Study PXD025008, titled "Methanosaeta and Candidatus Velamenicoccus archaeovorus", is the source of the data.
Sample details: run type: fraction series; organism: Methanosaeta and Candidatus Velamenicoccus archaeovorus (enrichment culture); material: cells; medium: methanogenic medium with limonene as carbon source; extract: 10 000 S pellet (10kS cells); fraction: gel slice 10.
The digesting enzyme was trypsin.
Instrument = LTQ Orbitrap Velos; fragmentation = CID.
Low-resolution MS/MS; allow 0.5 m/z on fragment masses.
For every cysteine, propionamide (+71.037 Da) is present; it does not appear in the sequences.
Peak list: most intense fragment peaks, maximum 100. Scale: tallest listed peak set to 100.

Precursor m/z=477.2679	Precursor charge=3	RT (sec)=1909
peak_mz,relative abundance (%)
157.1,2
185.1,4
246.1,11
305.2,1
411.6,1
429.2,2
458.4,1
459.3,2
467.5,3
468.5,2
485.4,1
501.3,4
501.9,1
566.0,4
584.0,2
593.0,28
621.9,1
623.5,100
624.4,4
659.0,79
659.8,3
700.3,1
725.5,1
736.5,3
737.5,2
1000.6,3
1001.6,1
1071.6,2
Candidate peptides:
1) IADETGIKQIDVK (99%)
Chemical formula: C62H108N16O22
Error: -0.4 ppm
Matched intensity: 86%
Bonds covered: 6 of 12
Order not fixed by the main ion series: T5-I7, K8-D11, V12-K13
Fragment matches: 246.1 (y2 +VK), 1001.6 (y9), 501.3 (y9 2+), 566.0 (y10 2+ +E), 623.5 (y11 2+ +D), 659.0 (y12 2+ +A), 185.1 (b2 +IA), 700.3 (b7), 593.0 (b11 2+)